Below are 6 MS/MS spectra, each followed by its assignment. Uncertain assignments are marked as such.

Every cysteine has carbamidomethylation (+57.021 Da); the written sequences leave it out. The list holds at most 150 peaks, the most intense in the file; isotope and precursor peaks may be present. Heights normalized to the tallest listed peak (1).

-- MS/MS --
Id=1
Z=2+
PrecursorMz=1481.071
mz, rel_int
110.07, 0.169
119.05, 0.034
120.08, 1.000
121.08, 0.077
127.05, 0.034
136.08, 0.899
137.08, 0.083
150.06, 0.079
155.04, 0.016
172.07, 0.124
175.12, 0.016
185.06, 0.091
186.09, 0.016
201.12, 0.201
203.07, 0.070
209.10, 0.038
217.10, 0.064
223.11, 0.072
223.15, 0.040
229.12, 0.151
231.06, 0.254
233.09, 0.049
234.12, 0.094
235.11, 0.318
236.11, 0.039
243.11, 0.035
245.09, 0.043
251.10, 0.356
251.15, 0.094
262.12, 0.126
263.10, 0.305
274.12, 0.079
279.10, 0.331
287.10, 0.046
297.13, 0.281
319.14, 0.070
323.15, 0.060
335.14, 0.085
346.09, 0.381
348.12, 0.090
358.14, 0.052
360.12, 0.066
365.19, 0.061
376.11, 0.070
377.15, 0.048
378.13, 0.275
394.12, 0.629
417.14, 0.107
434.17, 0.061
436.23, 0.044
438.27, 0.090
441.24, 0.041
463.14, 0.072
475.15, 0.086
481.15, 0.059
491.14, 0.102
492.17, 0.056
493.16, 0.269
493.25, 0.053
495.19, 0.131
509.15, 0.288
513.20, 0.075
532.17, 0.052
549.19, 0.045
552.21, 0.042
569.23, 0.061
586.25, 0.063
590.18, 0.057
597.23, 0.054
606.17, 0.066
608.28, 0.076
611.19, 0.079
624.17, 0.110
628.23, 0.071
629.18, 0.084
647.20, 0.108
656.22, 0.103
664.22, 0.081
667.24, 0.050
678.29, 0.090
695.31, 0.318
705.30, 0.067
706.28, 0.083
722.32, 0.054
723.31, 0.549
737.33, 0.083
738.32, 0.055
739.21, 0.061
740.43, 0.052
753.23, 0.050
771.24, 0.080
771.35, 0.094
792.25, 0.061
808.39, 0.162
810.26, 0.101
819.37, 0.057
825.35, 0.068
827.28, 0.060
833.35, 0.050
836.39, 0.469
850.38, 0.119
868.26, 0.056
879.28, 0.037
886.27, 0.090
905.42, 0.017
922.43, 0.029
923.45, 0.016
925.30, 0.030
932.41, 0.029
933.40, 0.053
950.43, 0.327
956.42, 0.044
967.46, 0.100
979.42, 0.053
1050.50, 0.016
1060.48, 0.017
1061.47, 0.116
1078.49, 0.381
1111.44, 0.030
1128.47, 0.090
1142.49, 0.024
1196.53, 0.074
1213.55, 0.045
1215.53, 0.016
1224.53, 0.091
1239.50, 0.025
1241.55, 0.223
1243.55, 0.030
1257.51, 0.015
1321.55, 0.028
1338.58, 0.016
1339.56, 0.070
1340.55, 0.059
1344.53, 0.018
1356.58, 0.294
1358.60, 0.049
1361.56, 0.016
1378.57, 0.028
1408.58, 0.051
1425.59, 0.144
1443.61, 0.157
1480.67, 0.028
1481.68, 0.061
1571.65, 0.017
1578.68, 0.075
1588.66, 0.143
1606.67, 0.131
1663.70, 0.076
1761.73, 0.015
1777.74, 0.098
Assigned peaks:
  150.06 y1
  297.13 y2
  229.12 b2
  586.25 b6
  723.31 b7
  836.39 b8
  950.43 b9
  1078.49 b10
  1241.55 b11
  1356.58 b12
  1443.61 b13
  1606.67 b14
  1663.70 b15
  1777.74 b16
  705.30 b7-18
  706.28 b7-17
  819.37 b8-17
  932.41 b9-18
  933.40 b9-17
  1060.48 b10-18
  1061.47 b10-17
  1224.53 b11-17
  1338.58 b12-18
  1339.56 b12-17
  1425.59 b13-18
  1588.66 b14-18
  201.12 a2
  695.31 a7
  808.39 a8
  922.43 a9
  1213.55 a11
  1578.68 a14
  172.07 internal-GN
  185.06 internal-DS-18
  186.09 internal-NA
  203.07 internal-DS
  209.10 internal-AH
  223.11 internal-SY-28
  223.15 internal-HL-28
  231.06 internal-DD
  233.09 internal-SY-18
  234.12 internal-NF-28
  235.11 internal-FD-28
  243.11 internal-NQ
  251.10 internal-SY
  251.15 internal-HL
  262.12 internal-NF
  263.10 internal-FD
  279.10 internal-YD
  287.10 internal-GDN
  319.14 internal-GNF
  323.15 internal-NAH
  335.14 internal-YGN
  346.09 internal-DDD
  358.14 internal-GDNA
  365.19 internal-HLN
  377.15 internal-NFD
  378.13 internal-FDD
  394.12 internal-DDY
  434.17 internal-GNFD
  436.23 internal-NAHL
  492.17 internal-NFDD
  493.16 internal-FDDD
  493.25 internal-HLNQ
  509.15 internal-DDDY
  110.07 immonium H
  120.08 immonium F
  136.08 immonium Y
  121.08 immonium F M+1
  137.08 immonium Y M+1
  236.11 internal-FD-28 M+1
Suggested sequence: VEGDNAHLNQYDSYGNFDDDYDDFM via the M+2 peak (secure)
Chemical formula: C127H167N31O50S; Cleavages seen: 14 of 24; Order not fixed by the main ion series: V1-E2, G3-A6, F17-D23

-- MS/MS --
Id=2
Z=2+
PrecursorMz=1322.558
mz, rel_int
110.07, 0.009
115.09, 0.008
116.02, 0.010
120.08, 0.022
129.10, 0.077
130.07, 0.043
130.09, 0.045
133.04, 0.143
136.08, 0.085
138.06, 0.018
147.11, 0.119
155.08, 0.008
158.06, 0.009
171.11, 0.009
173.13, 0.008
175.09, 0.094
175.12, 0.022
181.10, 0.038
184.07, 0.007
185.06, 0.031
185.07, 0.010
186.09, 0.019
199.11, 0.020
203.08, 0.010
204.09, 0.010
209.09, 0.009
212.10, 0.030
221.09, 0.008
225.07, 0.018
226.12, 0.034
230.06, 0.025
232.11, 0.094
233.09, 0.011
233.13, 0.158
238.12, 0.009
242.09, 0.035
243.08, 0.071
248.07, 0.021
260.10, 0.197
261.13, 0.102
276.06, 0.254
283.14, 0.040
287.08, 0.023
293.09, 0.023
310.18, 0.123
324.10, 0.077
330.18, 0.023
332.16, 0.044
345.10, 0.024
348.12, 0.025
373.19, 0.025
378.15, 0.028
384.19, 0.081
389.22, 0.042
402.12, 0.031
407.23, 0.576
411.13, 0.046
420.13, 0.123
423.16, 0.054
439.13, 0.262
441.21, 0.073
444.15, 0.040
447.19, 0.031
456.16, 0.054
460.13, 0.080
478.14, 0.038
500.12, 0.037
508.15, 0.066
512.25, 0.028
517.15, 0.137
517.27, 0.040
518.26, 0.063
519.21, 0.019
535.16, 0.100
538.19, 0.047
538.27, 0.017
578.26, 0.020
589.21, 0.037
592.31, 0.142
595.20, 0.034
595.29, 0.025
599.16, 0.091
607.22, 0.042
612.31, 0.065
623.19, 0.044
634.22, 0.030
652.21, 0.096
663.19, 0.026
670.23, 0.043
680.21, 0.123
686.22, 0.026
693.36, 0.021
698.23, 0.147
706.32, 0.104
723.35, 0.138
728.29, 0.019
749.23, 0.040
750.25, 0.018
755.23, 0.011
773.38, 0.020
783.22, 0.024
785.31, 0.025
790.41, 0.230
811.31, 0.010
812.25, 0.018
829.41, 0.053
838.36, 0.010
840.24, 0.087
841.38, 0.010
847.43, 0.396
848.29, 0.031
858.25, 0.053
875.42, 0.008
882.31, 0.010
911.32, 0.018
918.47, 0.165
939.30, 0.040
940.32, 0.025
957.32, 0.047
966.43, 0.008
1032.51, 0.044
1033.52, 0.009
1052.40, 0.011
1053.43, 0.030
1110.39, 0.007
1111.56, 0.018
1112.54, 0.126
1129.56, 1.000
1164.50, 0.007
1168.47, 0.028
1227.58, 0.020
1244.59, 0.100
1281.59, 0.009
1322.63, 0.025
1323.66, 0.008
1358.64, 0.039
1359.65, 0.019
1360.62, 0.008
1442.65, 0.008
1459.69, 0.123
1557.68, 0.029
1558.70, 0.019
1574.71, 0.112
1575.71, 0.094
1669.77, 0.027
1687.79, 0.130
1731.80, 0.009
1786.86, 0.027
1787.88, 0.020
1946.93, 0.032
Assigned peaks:
  147.11 y1
  310.18 y2
  407.23 y3
  592.31 y5
  693.36 y6
  790.41 y7
  847.43 y8
  918.47 y9
  1032.51 y10
  1129.56 y11
  1244.59 y12
  1358.64 y13
  1459.69 y14
  1574.71 y15
  1687.79 y16
  1786.86 y17
  260.10 b2
  420.13 b3
  535.16 b4
  698.23 b5
  858.25 b6
  957.32 b7
  129.10 y1-18
  130.09 y1-17
  389.22 y3-18
  518.26 y4-17
  773.38 y7-17
  829.41 y8-18
  1111.56 y11-18
  1112.54 y11-17
  1227.58 y12-17
  1442.65 y14-17
  1557.68 y15-17
  1669.77 y16-18
  242.09 b2-18
  402.12 b3-18
  517.15 b4-18
  680.21 b5-18
  840.24 b6-18
  1052.40 b8-18
  232.11 a2
  670.23 a5
  155.08 internal-GP
  171.11 internal-PT-28
  181.10 internal-PT-18
  186.09 internal-NA
  199.11 internal-PT
  212.10 internal-PN
  226.12 internal-QP
  233.13 internal-PY-28
  248.07 internal-CD-28
  261.13 internal-PY
  276.06 internal-CD
  283.14 internal-PNA
  324.10 internal-YC
  373.19 internal-CVI
  384.19 internal-PTGQ
  439.13 internal-CDY
  478.14 internal-W[Oxidation]CD
  538.27 internal-PNAGPT
  599.16 internal-CDYC
  133.04 immonium C(cam)
  136.08 immonium Y
  1359.65 y13 M+1
  1575.71 y15 M+1
  1787.88 y17 M+1
Suggested sequence: GW[Oxidation]CDYCVIDTNDPNAGPTGQPYK (favoured)

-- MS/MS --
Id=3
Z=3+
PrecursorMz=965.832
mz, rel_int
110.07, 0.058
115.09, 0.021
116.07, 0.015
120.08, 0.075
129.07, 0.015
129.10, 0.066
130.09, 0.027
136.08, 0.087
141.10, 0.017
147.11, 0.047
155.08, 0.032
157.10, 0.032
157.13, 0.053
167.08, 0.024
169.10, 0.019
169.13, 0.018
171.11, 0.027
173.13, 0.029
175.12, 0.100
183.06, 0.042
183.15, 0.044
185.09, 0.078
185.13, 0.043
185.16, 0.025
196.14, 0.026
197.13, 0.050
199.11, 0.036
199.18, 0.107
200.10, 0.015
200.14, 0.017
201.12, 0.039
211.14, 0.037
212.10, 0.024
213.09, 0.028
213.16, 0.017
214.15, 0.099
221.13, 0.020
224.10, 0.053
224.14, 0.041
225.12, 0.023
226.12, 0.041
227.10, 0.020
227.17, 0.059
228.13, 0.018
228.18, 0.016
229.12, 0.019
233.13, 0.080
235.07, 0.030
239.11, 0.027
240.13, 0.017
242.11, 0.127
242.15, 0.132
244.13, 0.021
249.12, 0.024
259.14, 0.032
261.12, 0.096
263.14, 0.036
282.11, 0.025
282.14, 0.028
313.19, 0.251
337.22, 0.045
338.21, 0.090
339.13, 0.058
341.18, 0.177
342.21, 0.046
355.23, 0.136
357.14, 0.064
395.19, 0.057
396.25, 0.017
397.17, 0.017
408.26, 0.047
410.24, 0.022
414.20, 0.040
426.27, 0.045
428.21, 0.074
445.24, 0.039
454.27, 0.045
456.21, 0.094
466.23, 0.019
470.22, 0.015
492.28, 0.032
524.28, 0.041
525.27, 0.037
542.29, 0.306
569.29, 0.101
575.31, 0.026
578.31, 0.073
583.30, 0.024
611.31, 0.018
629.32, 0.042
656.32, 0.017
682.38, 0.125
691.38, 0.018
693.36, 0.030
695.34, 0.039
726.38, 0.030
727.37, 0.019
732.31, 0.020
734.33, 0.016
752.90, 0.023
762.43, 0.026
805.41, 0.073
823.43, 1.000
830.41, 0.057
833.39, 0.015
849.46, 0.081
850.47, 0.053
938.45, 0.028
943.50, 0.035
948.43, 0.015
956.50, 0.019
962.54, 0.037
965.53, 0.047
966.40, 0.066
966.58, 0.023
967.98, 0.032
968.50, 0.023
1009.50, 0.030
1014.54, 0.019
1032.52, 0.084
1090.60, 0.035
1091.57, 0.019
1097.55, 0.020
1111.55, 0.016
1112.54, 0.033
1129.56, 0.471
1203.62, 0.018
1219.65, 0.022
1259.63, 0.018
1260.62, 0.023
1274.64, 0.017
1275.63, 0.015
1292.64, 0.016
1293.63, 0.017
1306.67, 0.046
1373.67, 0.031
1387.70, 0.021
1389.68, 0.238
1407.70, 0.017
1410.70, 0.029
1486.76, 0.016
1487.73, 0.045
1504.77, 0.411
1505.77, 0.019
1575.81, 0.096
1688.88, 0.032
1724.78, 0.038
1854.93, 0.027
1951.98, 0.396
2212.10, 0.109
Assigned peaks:
  147.11 y1
  445.24 y4
  542.29 y5
  629.32 y6
  726.38 y7
  823.43 y8
  938.45 y9
  1009.50 y10
  1259.63 y12
  1373.67 y13
  1486.76 y14
  1854.93 y18
  1951.98 y19
  2212.10 y21
  227.17 b2
  342.21 b3
  583.30 b6
  682.38 b7
  1407.70 b14
  129.10 y1-18
  130.09 y1-17
  244.13 y2-17
  428.21 y4-17
  524.28 y5-18
  525.27 y5-17
  263.14 y5-17^2
  611.31 y6-18
  805.41 y8-18
  967.98 y19-17^2
  1097.55 y21-18^2
  199.18 a2
  224.10 internal-PSG-18
  242.11 internal-PSG
  282.14 internal-PPS
  341.18 internal-PSGV
  357.14 internal-DPSG
  395.19 internal-PPAE
  397.17 internal-DPPS
  466.23 internal-PPAEA
  110.07 immonium H
  136.08 immonium Y
  228.18 b2 M+1
Suggested sequence: ILDPSGVPYPPAEALNHLADPPSPPSNK via the M+2 peak (secure)
Chemical formula: C131H201N33O41; Cleavages seen: 17 of 27; Order not fixed by the main ion series: P4-G6, P8-Y9, P11-A14, H17-L18, P25-N27

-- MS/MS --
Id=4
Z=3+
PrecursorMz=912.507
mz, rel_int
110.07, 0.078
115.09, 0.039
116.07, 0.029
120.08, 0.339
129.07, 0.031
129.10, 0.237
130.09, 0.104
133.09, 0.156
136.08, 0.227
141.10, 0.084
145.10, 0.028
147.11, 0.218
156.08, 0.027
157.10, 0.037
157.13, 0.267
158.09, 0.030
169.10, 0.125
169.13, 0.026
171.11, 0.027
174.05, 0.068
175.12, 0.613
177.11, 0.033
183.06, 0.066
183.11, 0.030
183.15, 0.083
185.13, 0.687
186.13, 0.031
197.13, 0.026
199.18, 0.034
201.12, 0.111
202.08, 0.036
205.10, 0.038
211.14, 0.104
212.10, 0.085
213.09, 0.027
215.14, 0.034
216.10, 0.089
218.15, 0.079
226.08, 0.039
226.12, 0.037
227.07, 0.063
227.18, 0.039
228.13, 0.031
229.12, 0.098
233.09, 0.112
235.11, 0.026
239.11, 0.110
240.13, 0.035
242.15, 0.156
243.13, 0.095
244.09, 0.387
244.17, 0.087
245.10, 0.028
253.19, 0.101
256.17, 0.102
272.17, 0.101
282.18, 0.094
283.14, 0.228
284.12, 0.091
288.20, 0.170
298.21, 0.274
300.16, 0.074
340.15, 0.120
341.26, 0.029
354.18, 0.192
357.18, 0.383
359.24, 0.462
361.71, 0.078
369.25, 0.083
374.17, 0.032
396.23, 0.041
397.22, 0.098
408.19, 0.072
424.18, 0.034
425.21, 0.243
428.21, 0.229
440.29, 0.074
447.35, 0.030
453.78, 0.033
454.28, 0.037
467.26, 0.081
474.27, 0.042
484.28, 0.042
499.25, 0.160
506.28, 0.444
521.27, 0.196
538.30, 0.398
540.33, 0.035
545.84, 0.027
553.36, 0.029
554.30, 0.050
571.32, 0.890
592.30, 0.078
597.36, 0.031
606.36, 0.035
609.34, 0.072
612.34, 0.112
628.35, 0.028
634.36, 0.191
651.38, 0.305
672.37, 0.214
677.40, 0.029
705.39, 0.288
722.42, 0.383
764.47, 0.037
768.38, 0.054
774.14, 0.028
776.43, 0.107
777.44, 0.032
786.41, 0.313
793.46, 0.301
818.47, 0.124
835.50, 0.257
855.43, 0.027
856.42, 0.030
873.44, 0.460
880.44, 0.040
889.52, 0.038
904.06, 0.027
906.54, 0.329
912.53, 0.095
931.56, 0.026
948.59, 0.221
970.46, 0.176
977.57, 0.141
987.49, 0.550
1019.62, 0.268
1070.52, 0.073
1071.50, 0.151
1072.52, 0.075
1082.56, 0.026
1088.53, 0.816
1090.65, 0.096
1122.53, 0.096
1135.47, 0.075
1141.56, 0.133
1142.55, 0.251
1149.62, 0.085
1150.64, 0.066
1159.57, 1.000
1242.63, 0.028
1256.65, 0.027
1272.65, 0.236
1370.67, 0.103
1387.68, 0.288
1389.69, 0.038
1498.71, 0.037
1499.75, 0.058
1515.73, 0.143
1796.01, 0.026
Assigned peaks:
  175.12 y1
  129.07 b2
  242.15 b3
  467.26 b6
  793.46 b9
  906.54 b10
  1019.62 b11
  158.09 y1-17
  776.43 b9-17
  889.52 b10-17
  110.07 immonium H
Suggested sequence: AGIPAGVINILPGSGAVAGQ[Deamidated]ALADHPLVR (outside chance); or AGIPAGVINILPGSGAVAGQALADHPLVR via the M+1 peak (outside chance)
The extra dalton could be deamidation or an isotope peak.

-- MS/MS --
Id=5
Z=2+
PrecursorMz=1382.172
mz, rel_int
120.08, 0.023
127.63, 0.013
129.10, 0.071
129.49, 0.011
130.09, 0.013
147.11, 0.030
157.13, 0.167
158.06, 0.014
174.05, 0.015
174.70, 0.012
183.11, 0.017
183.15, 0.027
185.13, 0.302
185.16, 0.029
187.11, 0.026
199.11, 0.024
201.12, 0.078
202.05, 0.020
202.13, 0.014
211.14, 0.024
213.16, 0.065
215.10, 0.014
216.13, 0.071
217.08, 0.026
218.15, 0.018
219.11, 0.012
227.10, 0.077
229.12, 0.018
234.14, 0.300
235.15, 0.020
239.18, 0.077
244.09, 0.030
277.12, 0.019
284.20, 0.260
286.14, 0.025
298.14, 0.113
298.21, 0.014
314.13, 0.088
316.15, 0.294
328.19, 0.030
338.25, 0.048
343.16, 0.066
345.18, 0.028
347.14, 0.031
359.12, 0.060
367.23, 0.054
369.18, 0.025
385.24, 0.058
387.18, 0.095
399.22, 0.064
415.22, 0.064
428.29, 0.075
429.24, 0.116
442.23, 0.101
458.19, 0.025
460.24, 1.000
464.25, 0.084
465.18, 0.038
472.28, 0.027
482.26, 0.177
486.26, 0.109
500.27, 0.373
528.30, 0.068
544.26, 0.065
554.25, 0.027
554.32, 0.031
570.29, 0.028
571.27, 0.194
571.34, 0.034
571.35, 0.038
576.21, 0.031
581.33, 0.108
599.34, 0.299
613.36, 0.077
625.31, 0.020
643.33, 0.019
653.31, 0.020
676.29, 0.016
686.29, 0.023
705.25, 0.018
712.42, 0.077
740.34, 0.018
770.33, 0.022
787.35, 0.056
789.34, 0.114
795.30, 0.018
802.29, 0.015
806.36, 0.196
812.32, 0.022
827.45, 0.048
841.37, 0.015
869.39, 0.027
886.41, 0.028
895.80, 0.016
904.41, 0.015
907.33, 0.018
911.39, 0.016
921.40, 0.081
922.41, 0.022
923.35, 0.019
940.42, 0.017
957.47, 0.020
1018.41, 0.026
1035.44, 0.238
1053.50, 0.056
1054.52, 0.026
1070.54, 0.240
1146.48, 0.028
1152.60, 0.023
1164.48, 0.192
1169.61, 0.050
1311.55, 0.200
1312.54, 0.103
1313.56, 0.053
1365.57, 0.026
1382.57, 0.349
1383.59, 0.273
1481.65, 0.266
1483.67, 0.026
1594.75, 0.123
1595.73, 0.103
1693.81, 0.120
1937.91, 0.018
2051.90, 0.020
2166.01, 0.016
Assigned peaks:
  147.11 y1
  234.14 y2
  460.24 y4
  806.36 y6
  921.40 y7
  1035.44 y8
  1164.48 y9
  1311.55 y10
  1481.65 y12
  1594.75 y13
  1693.81 y14
  185.13 b2
  284.20 b3
  385.24 b4
  500.27 b5
  599.34 b6
  712.42 b7
  827.45 b8
  1070.54 b10
  1169.61 b11
  129.10 y1-18
  130.09 y1-17
  216.13 y2-18
  345.18 y3-18
  442.23 y4-18
  570.29 y5-18
  571.27 y5-17
  789.34 y6-17
  1018.41 y8-17
  1146.48 y9-18
  367.23 b4-18
  482.26 b5-18
  581.33 b6-18
  1053.50 b10-17
  157.13 a2
  472.28 a5
  183.11 internal-VT-18
  185.16 internal-IV-28
  187.11 internal-DV-28
  199.11 internal-PE-28
  201.12 internal-VT
  213.16 internal-IV
  215.10 internal-DV
  217.08 internal-TD
  219.11 internal-AF
  227.10 internal-PE
  229.12 internal-LD
  244.09 internal-NE
  277.12 internal-FE
  298.14 internal-VTD-18
  314.13 internal-PES
  316.15 internal-VTD
  328.19 internal-DVL
  343.16 internal-LDN
  347.14 internal-W[Dioxidation]Q
  359.12 internal-DNE
  415.22 internal-VTDV
  429.24 internal-IVTD
  458.19 internal-DNEV
  576.21 internal-NDW[Dioxidation]Q
  120.08 immonium F
  202.13 internal-VT M+1
  235.15 y2 M+1
  1312.54 y10 M+1
Suggested sequence: AIVTDVLDNEVLVAFENDW[Dioxidation]QPESK (probable)
Chemical formula: C122H187N29O44; Cleavages seen: 18 of 23; Order not fixed by the main ion series: A1-I2, N9-E10, V13-A14, W19-Q20, P21-E22

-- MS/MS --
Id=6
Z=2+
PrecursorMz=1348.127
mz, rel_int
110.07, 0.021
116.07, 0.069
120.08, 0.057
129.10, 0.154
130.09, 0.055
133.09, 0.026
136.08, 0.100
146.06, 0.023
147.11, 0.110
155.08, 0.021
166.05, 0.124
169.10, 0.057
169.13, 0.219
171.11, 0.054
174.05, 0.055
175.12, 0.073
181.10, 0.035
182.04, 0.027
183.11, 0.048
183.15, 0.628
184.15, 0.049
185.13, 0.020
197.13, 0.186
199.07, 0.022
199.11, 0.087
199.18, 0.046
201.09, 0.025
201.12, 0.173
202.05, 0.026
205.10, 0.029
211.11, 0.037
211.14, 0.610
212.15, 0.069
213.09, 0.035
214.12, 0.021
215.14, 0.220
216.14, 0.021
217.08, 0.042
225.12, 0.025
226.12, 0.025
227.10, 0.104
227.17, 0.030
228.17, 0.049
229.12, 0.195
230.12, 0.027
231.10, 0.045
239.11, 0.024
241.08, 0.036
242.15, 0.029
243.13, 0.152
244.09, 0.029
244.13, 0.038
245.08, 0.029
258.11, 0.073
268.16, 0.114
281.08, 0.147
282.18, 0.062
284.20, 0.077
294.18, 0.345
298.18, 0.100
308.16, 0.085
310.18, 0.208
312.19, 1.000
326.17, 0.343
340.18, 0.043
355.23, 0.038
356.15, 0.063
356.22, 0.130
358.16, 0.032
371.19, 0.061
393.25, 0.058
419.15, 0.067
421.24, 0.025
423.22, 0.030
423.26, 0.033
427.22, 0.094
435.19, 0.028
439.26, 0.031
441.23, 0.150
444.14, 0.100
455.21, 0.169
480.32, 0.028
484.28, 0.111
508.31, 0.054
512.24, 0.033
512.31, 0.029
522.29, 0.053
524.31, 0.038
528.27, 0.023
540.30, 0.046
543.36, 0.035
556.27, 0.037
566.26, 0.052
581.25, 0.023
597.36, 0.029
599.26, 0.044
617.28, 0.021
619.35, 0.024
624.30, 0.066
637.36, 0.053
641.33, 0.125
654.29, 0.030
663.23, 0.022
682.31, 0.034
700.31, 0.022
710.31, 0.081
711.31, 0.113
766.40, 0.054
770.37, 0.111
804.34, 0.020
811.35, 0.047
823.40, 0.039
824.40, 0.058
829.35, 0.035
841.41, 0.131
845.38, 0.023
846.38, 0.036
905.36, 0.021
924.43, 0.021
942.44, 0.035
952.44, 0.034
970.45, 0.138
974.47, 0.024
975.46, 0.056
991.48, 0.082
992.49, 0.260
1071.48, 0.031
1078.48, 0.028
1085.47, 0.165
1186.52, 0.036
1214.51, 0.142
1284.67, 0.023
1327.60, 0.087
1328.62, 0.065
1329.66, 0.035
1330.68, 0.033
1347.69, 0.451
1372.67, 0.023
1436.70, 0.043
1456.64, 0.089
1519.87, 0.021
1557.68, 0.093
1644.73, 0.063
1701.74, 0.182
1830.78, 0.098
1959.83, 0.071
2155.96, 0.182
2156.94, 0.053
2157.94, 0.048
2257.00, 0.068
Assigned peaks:
  147.11 y1
  310.18 y2
  423.26 y3
  641.33 y4
  770.37 y5
  841.41 y6
  970.45 y7
  1085.47 y8
  1214.51 y9
  1327.60 y10
  1456.64 y11
  1557.68 y12
  1644.73 y13
  1701.74 y14
  1830.78 y15
  1959.83 y16
  2155.96 y18
  1078.48 y18^2
  2257.00 y19
  229.12 b2
  326.17 b3
  439.26 b4
  540.30 b5
  637.36 b6
  129.10 y1-18
  130.09 y1-17
  624.30 y4-17
  823.40 y6-18
  952.44 y7-18
  211.11 b2-18
  308.16 b3-18
  421.24 b4-18
  522.29 b5-18
  619.35 b6-18
  201.12 a2
  298.18 a3
  512.31 a5
  294.18 internal-PIT-18
  312.19 internal-PIT
  358.16 internal-VEE
  419.15 internal-AEW[Dioxidation]
  427.22 internal-TPVE
  455.21 internal-PVEE
  508.31 internal-PITPV
  512.24 internal-PVEEG
  599.26 internal-PVEEGS
  136.08 immonium Y
  1328.62 y10 M+1
Suggested sequence: EVPITPVEEGSTELEDEAEW[Dioxidation]IYK (probable)
Chemical formula: C119H179N25O46; Cleavages seen: 21 of 22; Order not fixed by the main ion series: E1-V2

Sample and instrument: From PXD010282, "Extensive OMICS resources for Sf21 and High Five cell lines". The study covers Spodoptera frugiperda and Trichoplusia ni. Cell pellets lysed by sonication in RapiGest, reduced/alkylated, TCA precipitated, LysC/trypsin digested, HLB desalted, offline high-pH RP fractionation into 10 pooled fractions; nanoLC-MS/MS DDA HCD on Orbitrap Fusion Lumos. Cleavage enzyme: trypsin. The software merged each recognised isotope cluster into one peak at charge 1.